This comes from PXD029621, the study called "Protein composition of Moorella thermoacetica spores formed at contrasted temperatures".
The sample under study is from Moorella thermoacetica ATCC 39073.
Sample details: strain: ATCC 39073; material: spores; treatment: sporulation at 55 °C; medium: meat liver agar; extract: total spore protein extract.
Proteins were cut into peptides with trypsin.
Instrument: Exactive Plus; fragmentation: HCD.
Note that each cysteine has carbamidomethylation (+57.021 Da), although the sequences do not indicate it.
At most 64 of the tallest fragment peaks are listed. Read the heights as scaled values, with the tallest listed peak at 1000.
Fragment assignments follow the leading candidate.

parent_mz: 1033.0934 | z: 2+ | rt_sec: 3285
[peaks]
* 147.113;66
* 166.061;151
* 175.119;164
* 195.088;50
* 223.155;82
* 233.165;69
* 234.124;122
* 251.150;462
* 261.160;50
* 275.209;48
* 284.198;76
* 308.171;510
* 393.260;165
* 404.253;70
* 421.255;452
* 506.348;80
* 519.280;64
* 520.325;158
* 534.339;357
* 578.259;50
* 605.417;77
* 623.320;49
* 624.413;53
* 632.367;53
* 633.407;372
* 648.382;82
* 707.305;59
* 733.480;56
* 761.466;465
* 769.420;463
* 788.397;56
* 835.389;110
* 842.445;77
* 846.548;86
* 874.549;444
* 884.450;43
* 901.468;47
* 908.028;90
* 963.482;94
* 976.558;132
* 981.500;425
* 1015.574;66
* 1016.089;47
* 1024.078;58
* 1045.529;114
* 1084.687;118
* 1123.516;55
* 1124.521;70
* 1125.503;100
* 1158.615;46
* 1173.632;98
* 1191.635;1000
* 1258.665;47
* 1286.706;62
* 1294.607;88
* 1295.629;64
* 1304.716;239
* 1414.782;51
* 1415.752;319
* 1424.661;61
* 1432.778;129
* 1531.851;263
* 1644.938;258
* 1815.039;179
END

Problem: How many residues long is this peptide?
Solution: 18 amino acid residues.

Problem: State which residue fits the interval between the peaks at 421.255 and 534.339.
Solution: Delta = 113.084; match: leucine or isoleucine (L/I) (residue mass 113.084).

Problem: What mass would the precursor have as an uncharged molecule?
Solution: (m/z − 1.00728) × 2 = 2064.172 Da.

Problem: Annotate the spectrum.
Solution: 147.113 y1 | 275.209 y2 | 404.253 y3 | 519.280 y4 | 632.367 y5 | 769.420 y6 | 884.450 y7 | 981.500 y8 | 1191.635 y10 | 1304.716 y11 | 1432.778 y12 | 1531.851 y13 | 1644.938 y14 | 1815.039 y16 | 908.028 y16++ | 976.558 y17++ | 251.150 b2 | 308.171 b3 | 421.255 b4 | 534.339 b5 | 633.407 b6 | 761.466 b7 | 874.549 b8 | 1084.687 b10 | 963.482 y8-H2O | 1173.632 y10-H2O | 1286.706 y11-H2O | 1414.782 y12-H2O | 1415.752 y12-NH3 | 223.155 a2 | 393.260 a4 | 506.348 a5 | 605.417 a6 | 1024.078 precursor-H2O++ | 195.088 int. HG | 284.198 int. GIL | 578.259 int. PDHID

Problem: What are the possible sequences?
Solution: {"IHGILVQLPLPDHIDEKK": 0.99}

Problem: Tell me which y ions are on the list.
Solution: y1, y2, y3, y4, y5, y6, y7, y8, y10, y11, y12, y13, y14, y16 and y17.

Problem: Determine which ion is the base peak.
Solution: mz=1191.635; ion=y10; description=the last 10 residues (PLPDHIDEKK), charge 1+

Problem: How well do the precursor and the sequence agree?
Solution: Calculated m/z: 1033.0939; error: -0.4 ppm.